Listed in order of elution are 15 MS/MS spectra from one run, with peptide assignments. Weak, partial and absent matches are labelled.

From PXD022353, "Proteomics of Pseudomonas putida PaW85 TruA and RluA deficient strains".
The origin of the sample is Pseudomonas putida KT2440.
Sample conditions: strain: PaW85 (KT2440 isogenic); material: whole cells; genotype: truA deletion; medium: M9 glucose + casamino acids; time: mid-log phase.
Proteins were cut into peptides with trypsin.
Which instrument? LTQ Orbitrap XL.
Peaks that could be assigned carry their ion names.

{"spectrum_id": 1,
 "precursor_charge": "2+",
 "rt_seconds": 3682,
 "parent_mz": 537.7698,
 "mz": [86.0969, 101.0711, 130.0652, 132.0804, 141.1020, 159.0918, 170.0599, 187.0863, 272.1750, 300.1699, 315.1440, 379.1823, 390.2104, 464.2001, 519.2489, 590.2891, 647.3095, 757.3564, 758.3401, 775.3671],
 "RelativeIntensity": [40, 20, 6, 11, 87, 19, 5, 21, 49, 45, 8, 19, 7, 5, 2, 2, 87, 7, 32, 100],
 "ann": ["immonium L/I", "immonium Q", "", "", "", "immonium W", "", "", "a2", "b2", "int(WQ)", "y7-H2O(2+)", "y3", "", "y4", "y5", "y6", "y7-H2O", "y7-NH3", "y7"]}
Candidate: LWQGAEQSR, 0.99
Molecular formula: C46H71N15O15 | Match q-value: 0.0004 | Protein match: Ribosomal silencing factor RsfS (rsfS, Q88DL6) | Precursor neutral mass: 1073.525 Da

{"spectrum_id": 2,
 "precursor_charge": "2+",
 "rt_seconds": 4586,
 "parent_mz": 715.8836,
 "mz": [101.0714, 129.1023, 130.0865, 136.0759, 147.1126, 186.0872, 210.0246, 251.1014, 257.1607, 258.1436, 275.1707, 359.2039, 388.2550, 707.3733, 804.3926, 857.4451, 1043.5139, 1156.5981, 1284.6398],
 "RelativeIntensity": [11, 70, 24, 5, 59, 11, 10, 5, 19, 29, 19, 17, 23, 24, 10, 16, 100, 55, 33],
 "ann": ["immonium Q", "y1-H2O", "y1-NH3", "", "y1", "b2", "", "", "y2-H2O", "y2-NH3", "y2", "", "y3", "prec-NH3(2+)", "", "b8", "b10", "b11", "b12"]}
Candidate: GQSLLRSDADLQK, 0.90
Molecular formula: C59H103N19O22 | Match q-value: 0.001 | Protein match: Formate-dependent phosphoribosylglycinamide formyltransferase (purT, Q88MW1) | Precursor neutral mass: 1429.753 Da

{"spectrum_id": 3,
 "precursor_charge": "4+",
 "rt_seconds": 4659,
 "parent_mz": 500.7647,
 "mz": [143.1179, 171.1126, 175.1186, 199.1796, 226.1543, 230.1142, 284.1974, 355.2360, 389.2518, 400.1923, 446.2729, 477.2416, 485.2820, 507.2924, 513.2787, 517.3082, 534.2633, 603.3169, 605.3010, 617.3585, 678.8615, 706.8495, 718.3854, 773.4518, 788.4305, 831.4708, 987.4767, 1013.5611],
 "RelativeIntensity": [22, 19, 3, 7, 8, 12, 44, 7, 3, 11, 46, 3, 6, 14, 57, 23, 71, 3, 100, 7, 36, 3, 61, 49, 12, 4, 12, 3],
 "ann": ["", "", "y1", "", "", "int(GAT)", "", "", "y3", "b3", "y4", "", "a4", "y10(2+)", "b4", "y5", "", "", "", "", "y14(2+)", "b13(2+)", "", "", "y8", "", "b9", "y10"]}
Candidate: NRELMGATNPKEAAAGTIR, 0.99
Molecular formula: C82H142N28O28S | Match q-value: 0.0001 | Protein match: Nucleoside diphosphate kinase (ndk, Q88PK1) | Precursor neutral mass: 1999.030 Da

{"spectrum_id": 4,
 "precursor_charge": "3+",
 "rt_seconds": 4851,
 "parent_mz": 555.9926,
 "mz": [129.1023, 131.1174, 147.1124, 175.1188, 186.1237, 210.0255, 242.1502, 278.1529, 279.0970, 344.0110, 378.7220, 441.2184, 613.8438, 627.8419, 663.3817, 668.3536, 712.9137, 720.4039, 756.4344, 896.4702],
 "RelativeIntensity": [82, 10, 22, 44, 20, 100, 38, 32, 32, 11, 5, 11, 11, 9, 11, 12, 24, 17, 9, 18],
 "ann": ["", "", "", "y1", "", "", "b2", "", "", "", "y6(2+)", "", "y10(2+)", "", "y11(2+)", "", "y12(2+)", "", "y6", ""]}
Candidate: LQVVKVENPDLQKR, 0.90
Molecular formula: C73H128N22O22 | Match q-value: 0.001 | Protein match: Uncharacterized protein (PP_3611, Q88GV6) | Precursor neutral mass: 1664.956 Da

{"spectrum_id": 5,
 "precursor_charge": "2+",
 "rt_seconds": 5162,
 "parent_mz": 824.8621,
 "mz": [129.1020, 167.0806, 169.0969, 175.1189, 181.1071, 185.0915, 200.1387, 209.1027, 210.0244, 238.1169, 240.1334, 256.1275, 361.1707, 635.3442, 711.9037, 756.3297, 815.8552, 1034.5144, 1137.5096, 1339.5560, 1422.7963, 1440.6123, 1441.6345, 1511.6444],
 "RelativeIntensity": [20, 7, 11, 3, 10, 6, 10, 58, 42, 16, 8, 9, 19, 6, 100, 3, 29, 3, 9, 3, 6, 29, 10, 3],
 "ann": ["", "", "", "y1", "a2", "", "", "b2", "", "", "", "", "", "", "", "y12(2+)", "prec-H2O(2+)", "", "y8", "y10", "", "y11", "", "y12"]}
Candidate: HATSDWMEMEKQR, 0.90
Molecular formula: C68H105N21O23S2 | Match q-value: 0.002 | Protein match: Peptide chain release factor 3 (prfC, Q88PH8) | Precursor neutral mass: 1647.710 Da

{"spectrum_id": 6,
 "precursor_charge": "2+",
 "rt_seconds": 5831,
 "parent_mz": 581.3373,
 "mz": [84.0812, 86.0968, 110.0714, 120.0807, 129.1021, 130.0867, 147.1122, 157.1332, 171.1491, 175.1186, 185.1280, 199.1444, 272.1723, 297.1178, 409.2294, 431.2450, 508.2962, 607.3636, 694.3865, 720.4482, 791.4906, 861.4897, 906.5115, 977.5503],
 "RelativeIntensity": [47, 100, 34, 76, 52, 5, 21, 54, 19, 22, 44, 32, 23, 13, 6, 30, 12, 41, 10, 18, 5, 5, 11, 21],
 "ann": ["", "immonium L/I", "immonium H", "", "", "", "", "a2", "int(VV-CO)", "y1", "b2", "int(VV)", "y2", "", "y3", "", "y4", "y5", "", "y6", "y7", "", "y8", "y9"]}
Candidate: ALADAIVVHPR, 0.90
Molecular formula: C52H88N16O14 | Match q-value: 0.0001 | Protein match: HTH-type transcriptional regulator nfxB (nfxB, Q88J29) | Precursor neutral mass: 1160.660 Da

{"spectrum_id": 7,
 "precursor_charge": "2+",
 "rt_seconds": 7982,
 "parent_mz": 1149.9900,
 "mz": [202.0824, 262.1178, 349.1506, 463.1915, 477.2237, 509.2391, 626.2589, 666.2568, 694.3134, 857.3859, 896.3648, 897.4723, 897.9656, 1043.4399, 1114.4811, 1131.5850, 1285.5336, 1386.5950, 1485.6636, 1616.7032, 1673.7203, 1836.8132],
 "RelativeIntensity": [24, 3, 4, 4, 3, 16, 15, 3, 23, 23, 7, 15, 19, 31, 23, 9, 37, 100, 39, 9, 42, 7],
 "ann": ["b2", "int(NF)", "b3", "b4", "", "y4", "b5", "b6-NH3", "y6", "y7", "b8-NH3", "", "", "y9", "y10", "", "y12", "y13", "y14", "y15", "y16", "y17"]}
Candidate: SNFNYGMVTGNAGEYGQC[+57.0215]TTK, 0.99
Molecular formula: C96H143N27O35S2 | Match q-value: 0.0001 | Protein match: Endonuclease I (endA, Q88HI2) | Precursor neutral mass: 2297.965 Da

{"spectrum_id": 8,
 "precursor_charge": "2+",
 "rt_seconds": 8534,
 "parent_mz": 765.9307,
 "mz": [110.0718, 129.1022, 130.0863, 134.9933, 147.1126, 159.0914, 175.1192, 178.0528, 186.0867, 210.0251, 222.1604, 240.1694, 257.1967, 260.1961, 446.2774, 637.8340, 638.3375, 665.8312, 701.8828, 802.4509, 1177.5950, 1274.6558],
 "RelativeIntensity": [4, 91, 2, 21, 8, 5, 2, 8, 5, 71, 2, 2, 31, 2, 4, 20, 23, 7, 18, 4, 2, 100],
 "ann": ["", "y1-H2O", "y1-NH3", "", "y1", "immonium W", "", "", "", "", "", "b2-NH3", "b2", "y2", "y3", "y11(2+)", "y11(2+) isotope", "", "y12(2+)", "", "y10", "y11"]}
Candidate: KKPSTSELVDWLK, 0.99
Molecular formula: C70H115N17O21 | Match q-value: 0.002 | Protein match: ATPase, AAA family (PP_4573, Q88E93) | Precursor neutral mass: 1529.847 Da

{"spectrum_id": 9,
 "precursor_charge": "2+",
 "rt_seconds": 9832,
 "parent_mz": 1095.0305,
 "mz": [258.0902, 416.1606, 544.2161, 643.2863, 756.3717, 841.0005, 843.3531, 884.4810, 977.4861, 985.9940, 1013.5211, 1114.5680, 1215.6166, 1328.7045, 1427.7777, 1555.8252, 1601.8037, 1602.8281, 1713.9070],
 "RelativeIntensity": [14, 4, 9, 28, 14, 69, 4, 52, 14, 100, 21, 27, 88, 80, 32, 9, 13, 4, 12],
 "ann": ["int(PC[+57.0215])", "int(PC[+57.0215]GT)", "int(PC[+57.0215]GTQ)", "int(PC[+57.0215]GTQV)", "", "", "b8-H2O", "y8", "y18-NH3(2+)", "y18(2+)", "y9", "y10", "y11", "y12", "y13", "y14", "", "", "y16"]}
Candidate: SMPC[+57.0215]GTQVITTEPLGEELAR, 0.90
Molecular formula: C91H153N25O33S2 | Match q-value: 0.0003 | Protein match: Gamma-glutamylputrescine oxidase (puuB, Q88K44) | Precursor neutral mass: 2188.046 Da

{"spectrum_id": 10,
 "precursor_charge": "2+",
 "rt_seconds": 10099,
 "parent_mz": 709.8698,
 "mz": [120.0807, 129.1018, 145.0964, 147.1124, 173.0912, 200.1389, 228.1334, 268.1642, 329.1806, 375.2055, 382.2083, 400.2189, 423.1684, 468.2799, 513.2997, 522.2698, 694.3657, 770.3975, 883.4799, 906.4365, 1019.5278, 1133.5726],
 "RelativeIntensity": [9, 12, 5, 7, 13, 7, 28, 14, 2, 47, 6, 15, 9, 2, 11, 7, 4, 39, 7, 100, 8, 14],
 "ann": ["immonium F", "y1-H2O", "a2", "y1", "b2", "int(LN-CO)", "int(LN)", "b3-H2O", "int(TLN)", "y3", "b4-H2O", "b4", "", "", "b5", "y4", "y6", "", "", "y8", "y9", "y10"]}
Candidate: ATLNLPDTAFPMK, 0.99
Molecular formula: C64H103N15O19S | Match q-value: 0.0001 | Protein match: Isoleucine--tRNA ligase (ileS, Q88Q92) | Precursor neutral mass: 1417.725 Da

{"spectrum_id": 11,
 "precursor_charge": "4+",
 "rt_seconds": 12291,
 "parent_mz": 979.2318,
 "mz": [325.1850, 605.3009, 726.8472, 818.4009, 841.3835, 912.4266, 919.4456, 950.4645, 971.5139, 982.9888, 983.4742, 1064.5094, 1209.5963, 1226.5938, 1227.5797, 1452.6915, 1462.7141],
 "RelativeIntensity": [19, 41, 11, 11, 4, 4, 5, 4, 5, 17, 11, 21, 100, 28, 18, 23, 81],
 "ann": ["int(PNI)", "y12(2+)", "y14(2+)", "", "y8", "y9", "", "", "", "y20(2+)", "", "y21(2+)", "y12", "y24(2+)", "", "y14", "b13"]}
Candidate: GQIEVDEAYRTTVPNIYGAGDVIGWPSLASAAHDQGR, 0.60
Precursor neutral mass: 3912.898 Da

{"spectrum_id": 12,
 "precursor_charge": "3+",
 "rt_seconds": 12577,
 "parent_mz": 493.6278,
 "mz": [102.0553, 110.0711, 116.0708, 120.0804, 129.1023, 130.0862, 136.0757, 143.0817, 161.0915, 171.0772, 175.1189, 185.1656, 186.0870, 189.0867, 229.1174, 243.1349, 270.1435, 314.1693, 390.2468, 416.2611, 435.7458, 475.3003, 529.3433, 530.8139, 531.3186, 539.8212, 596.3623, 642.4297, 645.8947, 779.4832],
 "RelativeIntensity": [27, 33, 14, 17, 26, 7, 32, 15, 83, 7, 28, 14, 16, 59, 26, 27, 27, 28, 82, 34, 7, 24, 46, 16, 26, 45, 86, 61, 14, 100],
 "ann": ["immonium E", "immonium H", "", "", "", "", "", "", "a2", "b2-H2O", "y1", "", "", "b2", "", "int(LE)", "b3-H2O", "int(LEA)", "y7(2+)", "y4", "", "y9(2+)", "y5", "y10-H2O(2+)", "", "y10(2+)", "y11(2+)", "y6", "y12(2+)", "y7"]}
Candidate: TSVLEAVHLLGLAR, 0.99
Molecular formula: C66H115N19O19 | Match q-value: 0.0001 | Protein match: DNA replication and repair protein RecF (recF, Q88RW7) | Precursor neutral mass: 1477.862 Da

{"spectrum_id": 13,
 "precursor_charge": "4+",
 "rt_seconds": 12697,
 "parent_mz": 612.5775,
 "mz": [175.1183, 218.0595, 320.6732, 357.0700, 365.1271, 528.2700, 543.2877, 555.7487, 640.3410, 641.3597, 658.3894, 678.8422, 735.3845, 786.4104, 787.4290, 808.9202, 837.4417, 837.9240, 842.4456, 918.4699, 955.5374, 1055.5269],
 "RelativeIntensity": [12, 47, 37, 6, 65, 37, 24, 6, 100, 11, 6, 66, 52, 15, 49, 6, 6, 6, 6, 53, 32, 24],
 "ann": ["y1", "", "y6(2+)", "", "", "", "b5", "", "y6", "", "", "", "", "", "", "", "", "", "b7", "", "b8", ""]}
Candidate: ATVDRWLLPDGIEEVLPPEAAR, 0.60
Precursor neutral mass: 2446.281 Da

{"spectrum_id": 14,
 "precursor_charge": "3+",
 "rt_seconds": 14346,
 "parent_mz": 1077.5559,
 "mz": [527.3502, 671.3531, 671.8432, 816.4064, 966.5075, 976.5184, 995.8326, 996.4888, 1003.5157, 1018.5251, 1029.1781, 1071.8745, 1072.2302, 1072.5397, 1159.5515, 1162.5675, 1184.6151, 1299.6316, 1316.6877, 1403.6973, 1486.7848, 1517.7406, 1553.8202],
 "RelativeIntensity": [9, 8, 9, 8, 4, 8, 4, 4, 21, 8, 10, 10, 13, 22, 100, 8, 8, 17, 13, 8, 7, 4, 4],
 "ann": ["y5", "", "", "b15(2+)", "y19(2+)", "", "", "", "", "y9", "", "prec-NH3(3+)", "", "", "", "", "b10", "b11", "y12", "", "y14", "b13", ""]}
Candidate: VWDQSGRELIDFAGGIAVNALGHC[+57.0215]HPALVK, 0.90
Molecular formula: C144H224N42O41S | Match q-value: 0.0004 | Protein match: Acetylornithine aminotransferase (argD, P59319) | Precursor neutral mass: 3229.646 Da

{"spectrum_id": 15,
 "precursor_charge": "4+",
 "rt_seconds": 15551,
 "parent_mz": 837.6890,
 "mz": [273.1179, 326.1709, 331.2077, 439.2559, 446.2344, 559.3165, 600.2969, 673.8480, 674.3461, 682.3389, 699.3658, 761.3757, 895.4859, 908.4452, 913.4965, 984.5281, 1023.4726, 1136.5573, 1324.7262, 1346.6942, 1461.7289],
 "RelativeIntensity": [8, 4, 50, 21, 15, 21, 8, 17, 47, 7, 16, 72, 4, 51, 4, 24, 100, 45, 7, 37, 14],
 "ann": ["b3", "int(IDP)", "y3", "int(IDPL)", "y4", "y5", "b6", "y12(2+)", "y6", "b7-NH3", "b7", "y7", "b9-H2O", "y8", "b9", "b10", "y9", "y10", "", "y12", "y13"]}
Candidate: TGNVDLVTLALNLYTQGIDPLLDFSDIDGVR, 0.99
Molecular formula: C149H239N37O50 | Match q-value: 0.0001 | Protein match: 2-isopropylmalate synthase (leuA, Q88P28) | Precursor neutral mass: 3346.727 Da